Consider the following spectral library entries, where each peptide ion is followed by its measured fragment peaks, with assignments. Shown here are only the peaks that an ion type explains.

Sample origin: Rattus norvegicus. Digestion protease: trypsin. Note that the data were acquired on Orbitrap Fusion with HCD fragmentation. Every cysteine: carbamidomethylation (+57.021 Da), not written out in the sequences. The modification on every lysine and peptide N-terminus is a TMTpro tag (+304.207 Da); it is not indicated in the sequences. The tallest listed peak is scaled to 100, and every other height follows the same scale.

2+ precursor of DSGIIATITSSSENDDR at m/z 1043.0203
158.092 = 8 y1-NH3
175.119 = 77 y1
290.146 = 100 y2
305.214 = 19 cleaved tag
420.241 = 57 b1
502.190 = 11 y4-NH3
507.274 = 15 b2
519.216 = 20 y4
564.295 = 52 b3
649.384 = 41 a4
677.379 = 70 b4
762.467 = 9 a5
790.463 = 37 b5
822.324 = 11 y7
861.500 = 30 b6
909.353 = 15 y8
944.538 = 14 b7-H2O
962.547 = 20 b7
1010.402 = 20 y9
1034.010 = 14 parent-H2O(2+)
1123.487 = 12 y10
1224.533 = 25 y11
1295.570 = 27 y12
1408.655 = 21 y13
1665.792 = 28 y16
Assignment confidence: 99%

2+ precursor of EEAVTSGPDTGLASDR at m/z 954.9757
158.093 = 5 y1-NH3
175.119 = 49 y1
305.215 = 10 cleaved tag
377.179 = 6 y3
406.262 = 11 a1
434.257 = 33 b1
448.216 = 6 y4
563.300 = 20 b2
606.342 = 8 a3
618.321 = 10 y6
634.337 = 37 b3
701.357 = 5 y7-H2O
705.410 = 5 a4
719.369 = 100 y7
733.405 = 34 b4
834.453 = 15 b5
903.474 = 5 b6-H2O
921.486 = 5 b6
931.447 = 6 y9
945.972 = 12 parent-H2O(2+)
978.505 = 7 b7
988.469 = 14 y10
1075.501 = 12 y11
1176.549 = 18 y12
1190.584 = 9 b9
1275.617 = 11 y13
1346.655 = 13 y14
1475.697 = 10 y15
Assignment confidence: 99%